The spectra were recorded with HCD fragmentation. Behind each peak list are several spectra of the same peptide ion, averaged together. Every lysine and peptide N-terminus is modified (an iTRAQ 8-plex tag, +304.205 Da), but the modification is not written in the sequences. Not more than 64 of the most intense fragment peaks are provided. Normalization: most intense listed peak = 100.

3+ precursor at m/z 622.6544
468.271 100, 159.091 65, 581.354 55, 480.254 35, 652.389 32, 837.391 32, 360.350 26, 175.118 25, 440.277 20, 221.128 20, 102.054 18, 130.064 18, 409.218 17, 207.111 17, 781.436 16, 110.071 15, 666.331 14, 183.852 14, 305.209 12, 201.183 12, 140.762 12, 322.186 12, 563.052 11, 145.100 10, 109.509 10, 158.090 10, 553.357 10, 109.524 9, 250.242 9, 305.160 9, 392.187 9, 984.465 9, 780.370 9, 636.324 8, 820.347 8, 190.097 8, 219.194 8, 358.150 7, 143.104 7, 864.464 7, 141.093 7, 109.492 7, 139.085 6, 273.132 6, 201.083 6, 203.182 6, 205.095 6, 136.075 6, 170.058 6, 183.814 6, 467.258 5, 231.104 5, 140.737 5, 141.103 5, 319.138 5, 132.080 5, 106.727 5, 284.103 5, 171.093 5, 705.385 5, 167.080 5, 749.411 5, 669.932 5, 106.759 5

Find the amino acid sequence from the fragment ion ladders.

With a charge of 3+, the precursor at m/z 622.6544 amounts to 1864.941 Da as a neutral molecule.

The y series is read from the C-terminus and starts from water plus a proton (19.018):
y1 175.118: +156.100 = R
y2 322.186: +147.068 = F
y3 409.218: +87.032 = S
y4 480.254: +71.036 = A
y5 666.331: +186.077 = W
y6 780.370: +114.039 = N
y7 837.391: +57.021 = G
y8 984.465: +147.074 = F
Mass difference, last y ion to MH+: 881.48 = a gap (residues unknown)

b series read N-terminus first; origin at a proton (1.007):
b1 468.271: +467.264 = Y with the terminal +304.21
b2 581.354: +113.083 = L/I
b3 652.389: +71.035 = A
b4 781.436: +129.047 = E

Across the two ladders, b 781.436 to the complement of y 984.465: 101.05 = T

The assignment is YLAETFGNWASFR, and calculation gives its mass as 1864.941 Da. These steps cannot tell L from I.

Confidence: 99%
Fragment ions: E immonium 102.054; Y immonium 136.075; y1-NH3 158.090; W immonium 159.091; y1 175.118; int. AE 201.083; int. FG 205.095; y2-NH3 305.160; intact tag 305.209; int. FGN 319.138; y2 322.186; int. GNW 358.150; y3-NH3 392.187; y3 409.218; a1 440.277; b1 468.271; y4 480.254; a2 553.357; b2 581.354; b3 652.389; y5 666.331; y6 780.370; b4 781.436; y7 837.391; b5-H2O 864.464; y8 984.465